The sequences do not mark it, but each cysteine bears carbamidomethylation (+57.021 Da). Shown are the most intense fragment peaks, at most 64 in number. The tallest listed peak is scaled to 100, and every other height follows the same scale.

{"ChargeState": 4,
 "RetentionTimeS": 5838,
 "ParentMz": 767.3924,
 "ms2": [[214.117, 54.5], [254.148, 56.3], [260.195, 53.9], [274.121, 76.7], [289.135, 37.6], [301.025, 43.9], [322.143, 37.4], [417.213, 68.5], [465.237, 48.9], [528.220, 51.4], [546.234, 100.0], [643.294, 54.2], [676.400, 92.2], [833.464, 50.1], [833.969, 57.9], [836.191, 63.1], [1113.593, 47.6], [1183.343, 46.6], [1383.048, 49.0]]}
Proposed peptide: LCASNPLSTQDDVAAALVQHEGIPTFAIK (prob. 60%)
Precursor neutral mass: 3065.540 Da
Identified fragments: internal-AAA at 214.117, y2+ at 260.195, b2+ at 274.121, internal-PTFA at 417.213, b5-H2O+ at 528.220, b5+ at 546.234, b6+ at 643.294, y6+ at 676.400, y16++ at 833.464, y16++ isotope at 833.969

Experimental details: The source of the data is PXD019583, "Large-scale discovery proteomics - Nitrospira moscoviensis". Species: Nitrospira moscoviensis. Experimental condition: run type: fraction series; strain: M-1; genome: NZ_CP011801.1; material: cells; medium: NOB mineral salts medium with nitrite; setting: membrane bioreactor, steady state; extract: soluble protein fraction, high pH reversed-phase fractionated; fraction: high pH fraction 7. Proteolysis: trypsin. Acquisition instrument: Q Exactive.